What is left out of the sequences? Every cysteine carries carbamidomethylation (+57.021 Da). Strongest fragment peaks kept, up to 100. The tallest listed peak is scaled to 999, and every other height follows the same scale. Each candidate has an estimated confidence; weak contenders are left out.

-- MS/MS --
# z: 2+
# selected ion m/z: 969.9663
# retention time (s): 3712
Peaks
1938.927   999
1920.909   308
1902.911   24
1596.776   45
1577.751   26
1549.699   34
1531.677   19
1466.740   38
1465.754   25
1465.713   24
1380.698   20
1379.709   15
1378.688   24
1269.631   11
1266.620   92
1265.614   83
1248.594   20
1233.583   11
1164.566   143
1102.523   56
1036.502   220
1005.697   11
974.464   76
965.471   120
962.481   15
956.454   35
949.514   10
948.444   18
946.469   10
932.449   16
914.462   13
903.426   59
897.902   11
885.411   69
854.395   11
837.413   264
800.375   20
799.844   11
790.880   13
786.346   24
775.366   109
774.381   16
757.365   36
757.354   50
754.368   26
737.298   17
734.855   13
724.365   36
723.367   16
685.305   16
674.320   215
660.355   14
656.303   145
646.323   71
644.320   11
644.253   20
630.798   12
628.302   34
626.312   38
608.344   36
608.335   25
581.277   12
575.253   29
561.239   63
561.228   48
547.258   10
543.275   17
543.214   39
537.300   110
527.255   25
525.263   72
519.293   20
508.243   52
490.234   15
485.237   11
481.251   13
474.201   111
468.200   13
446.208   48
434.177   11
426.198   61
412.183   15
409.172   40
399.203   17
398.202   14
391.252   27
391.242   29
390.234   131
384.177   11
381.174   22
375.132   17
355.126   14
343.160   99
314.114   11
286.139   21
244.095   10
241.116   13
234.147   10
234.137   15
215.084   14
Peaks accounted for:
234.15  y2
244.10  b3
286.14  internal GEV
343.16  b4
390.23  y4
446.21  a5
474.20  b5
519.29  y5-H2O
537.30  y5
543.21  b6-H2O
561.24  b6
608.34  y6
646.32  a7
656.30  b7-H2O
674.32  b7
723.37  y7
724.37  y14-H2O++
757.35  b8-H2O
775.37  b8
837.41  y8
885.41  b9-H2O
903.43  b9
932.45  y18-H2O++
946.47  a10
948.44  y9-NH3
956.45  b10-H2O
965.47  y9
974.46  b10
1036.50  y10
1102.52  b11
1164.57  y11
1248.59  y12-NH3
1265.61  y12
1266.62  y12 iso1
1378.69  y13
1465.71  y14
1531.68  b15-H2O
1549.70  b15
1596.78  y15
1938.93  parent
Suggested sequence: GGEVMSLTQAQNDAFGVSK
Reliability: 0.99
Backbone bonds with an ion: 14 of 18; Protein's organism: Flavobacterium johnsoniae; Cleavage: one end was not made by the enzyme

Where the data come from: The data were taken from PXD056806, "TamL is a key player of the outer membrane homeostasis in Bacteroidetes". The sample derives from Flavobacterium johnsoniae. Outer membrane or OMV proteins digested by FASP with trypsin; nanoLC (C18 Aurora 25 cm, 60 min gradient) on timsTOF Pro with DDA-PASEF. The sample: medium: CYE medium. The digest was prepared with trypsin. Mass spectrometer used: timsTOF Pro.